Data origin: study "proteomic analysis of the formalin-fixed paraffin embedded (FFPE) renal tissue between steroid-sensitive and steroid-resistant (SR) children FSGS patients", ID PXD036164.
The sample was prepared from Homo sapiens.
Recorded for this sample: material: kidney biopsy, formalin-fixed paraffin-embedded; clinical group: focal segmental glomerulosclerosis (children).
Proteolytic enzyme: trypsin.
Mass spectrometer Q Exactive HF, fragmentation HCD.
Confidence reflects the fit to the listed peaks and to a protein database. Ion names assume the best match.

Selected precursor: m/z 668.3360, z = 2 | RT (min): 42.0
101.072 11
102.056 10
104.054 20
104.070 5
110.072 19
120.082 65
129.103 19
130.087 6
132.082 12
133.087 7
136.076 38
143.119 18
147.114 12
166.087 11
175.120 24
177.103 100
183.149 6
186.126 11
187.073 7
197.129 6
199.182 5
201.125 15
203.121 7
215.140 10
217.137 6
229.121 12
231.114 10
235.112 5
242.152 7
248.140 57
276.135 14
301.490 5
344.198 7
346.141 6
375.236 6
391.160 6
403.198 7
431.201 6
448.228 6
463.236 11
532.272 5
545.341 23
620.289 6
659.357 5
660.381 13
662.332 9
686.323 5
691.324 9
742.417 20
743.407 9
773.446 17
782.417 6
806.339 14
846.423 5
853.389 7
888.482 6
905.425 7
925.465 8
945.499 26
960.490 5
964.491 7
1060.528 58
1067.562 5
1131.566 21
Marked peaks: 120.082: imm F, 175.120: y1, 177.103: a1, 187.073: int. AD, 201.125: int. LS, 248.140: a2, 276.135: b2, 375.236: y3, 391.160: b3, 545.341: y5, 773.446: y7, 888.482: y8, 945.499: y9, 1060.528: y10, 1131.566: y11
Proposed sequence: [+57.0215]-FADGDLDAVLSR
Estimated confidence: 80%